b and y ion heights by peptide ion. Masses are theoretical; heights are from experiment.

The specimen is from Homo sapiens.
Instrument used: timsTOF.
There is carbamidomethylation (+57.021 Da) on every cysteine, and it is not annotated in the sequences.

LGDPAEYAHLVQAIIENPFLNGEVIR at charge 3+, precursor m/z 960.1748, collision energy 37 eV
1044.584 | 1000 y9+
683.344 | 962 b13++
739.886 | 927 b14++
522.795 | 780 y9++
917.970 | 623 b17++
796.428 | 532 b15++
579.817 | 455 y10++
687.378 | 413 y6+
647.825 | 370 b12++
947.531 | 302 y8+
860.949 | 294 b16++
1158.627 | 289 y10+
1040.031 | 281 b19++
1287.669 | 281 y11+
966.497 | 232 b18++
573.336 | 229 y5+
387.271 | 191 y3+
1096.573 | 184 b20++
1166.584 | 172 b11+
700.880 | 171 y12++
644.338 | 170 y11++
800.462 | 167 y7+
288.203 | 163 y2+
534.261 | 139 b10++
286.140 | 135 b3+
906.504 | 117 y16++
1400.753 | 117 y12+
516.314 | 113 y4+
583.796 | 113 b11++
817.373 | 111 b8+
746.336 | 109 b7+
757.422 | 107 y13++
474.269 | 101 y8++
1213.147 | 96 y21++
477.719 | 95 b9++
1182.105 | 91 b22++
1153.594 | 90 b21++
1148.626 | 85 y20++
1352.703 | 82 b25++
792.941 | 81 y14++
583.272 | 78 b6+
1031.576 | 73 y18++
1478.764 | 69 b14+
1246.626 | 68 b23++
1248.666 | 67 y22++
1513.837 | 65 y13+
856.970 | 63 y15++
1067.094 | 61 y19++
1297.192 | 49 y23++
1067.516 | 38 b10+
1591.848 | 36 b15+
454.230 | 35 b5+
1294.643 | 34 b12+
1584.874 | 34 y14+
1296.161 | 32 b24++
1354.706 | 31 y24++
1365.680 | 30 b13+
963.046 | 27 y17++
954.432 | 26 b9+

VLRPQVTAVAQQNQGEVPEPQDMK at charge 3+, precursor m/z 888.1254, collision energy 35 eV
844.387 | 1000 y7+
909.995 | 522 b17++
422.697 | 434 y7++
582.348 | 428 b11++
618.292 | 428 y5+
278.153 | 398 y2+
860.460 | 381 b16++
482.801 | 376 b9++
369.261 | 370 b3+
849.891 | 354 y15++
750.343 | 334 y13++
393.180 | 329 y3+
795.939 | 323 b15++
767.428 | 312 b14++
646.378 | 309 b12++
693.441 | 304 b6+
814.373 | 293 y14++
1163.690 | 290 b11+
1023.042 | 287 b19++
964.594 | 282 b9+
686.314 | 276 y12++
943.455 | 265 y8+
1129.519 | 229 y10+
747.334 | 224 y6+
1193.111 | 221 b22++
1135.598 | 218 b21++
518.319 | 213 b10++
629.293 | 213 y11++
433.266 | 204 b8++
1371.621 | 204 y12+
1072.498 | 171 y9+
865.525 | 149 b8+
1035.631 | 144 b10+
1257.578 | 144 y11+
703.399 | 133 b13++
1291.748 | 133 b12+
794.488 | 127 b7+
1499.679 | 124 y13+
1258.632 | 97 b23++
1405.791 | 75 b13+

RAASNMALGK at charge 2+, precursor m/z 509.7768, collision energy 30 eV
500.258 | 1000 b5+
702.335 | 965 b7+
631.298 | 741 b6+
317.218 | 700 y3+
815.419 | 635 b8+
720.371 | 600 y7+
388.255 | 565 y4+
791.408 | 494 y8+
862.445 | 329 y9+
872.441 | 259 b9+

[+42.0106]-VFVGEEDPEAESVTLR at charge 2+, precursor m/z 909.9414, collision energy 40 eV
1245.596 | 1000 y11+
445.245 | 567 b4+
575.351 | 541 y5+
818.357 | 541 b7+
389.251 | 535 y3+
1001.526 | 530 y9+
289.155 | 514 b2+
388.223 | 492 b3+
775.431 | 416 y7+
1116.553 | 395 y10+
1244.532 | 389 b11+
488.319 | 384 y4+
703.330 | 384 b6+
904.473 | 357 y8+
704.394 | 341 y6+
1115.489 | 308 b10+
1431.660 | 227 y13+
574.287 | 189 b5+

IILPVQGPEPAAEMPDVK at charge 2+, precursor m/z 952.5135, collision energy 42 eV
437.312 | 1000 b4+
246.181 | 813 y2+
957.471 | 600 y9+
1446.766 | 574 b14+
721.461 | 568 b7+
789.381 | 562 y7+
340.259 | 542 b3+
860.418 | 536 y8+
1564.768 | 497 y15+
227.175 | 484 b2+
1240.588 | 432 y12+
1186.683 | 400 b12+
589.301 | 374 y5+
664.439 | 374 b6+
1115.646 | 361 b11+
1368.646 | 355 y13+
947.556 | 323 b9+
536.381 | 316 b5+
718.344 | 316 y6+
1086.514 | 297 y10+
1183.566 | 297 y11+
458.261 | 213 y4+

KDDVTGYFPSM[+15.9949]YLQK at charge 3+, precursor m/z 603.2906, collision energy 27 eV
441.723 | 1000 y7++
559.272 | 820 b5+
463.716 | 750 b8++
882.439 | 699 y7+
616.294 | 667 b6+
515.257 | 635 y8++
390.182 | 628 b7++
625.300 | 526 y10++
779.357 | 506 b7+
551.319 | 359 y4+
767.350 | 346 b13++
388.255 | 333 y3+
1029.507 | 263 y8+
926.425 | 224 b8+
785.386 | 192 y6+